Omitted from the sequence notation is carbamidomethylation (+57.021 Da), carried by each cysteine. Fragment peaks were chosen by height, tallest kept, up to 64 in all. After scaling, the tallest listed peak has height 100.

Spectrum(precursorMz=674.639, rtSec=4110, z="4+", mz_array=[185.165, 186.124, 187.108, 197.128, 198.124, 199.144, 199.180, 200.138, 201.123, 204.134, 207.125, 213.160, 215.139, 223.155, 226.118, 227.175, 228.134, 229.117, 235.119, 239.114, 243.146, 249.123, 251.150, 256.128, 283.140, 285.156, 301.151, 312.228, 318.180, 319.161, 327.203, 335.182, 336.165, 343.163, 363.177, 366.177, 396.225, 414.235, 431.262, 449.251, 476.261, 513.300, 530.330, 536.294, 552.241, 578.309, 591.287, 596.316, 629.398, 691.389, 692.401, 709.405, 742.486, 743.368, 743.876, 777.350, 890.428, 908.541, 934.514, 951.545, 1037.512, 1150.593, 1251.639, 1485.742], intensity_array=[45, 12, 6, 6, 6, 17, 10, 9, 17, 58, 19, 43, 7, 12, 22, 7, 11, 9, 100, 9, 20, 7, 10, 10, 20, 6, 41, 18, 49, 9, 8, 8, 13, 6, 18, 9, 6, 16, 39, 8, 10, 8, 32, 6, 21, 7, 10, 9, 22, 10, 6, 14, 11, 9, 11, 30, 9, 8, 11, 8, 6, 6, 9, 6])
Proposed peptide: [Carbamyl]-AKPHTIFLPQHIDADLILVVLNGK
Assignment confidence: 35%
Lower-ranked matches: AK[Carbamyl]PHTIFLPQHIDADLILVVLNGK (5%); none of these (60%)
The peaks do not settle the modification site.
Peak assignments (top candidate):
mz,ion
204.134,y2
318.180,y3
431.262,y4
530.330,y5
629.398,y6
742.486,y7
243.146,b2
578.309,b5
691.389,b6
951.545,b8
186.124,y2-H2O
187.108,y2-NH3
301.151,y3-NH3
414.235,y4-NH3
513.300,y5-NH3
226.118,b2-NH3
934.514,b8-NH3
285.156,internal LNG
312.228,internal LVV
327.203,internal VLN
336.165,internal PHT
363.177,internal PQH
366.177,internal HID
449.251,internal PHTI
476.261,internal LPQH
591.287,internal PQHID
596.316,internal PHTIF
709.405,internal PHTIFL

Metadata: Digestion was done with trypsin. Fragmentation: HCD.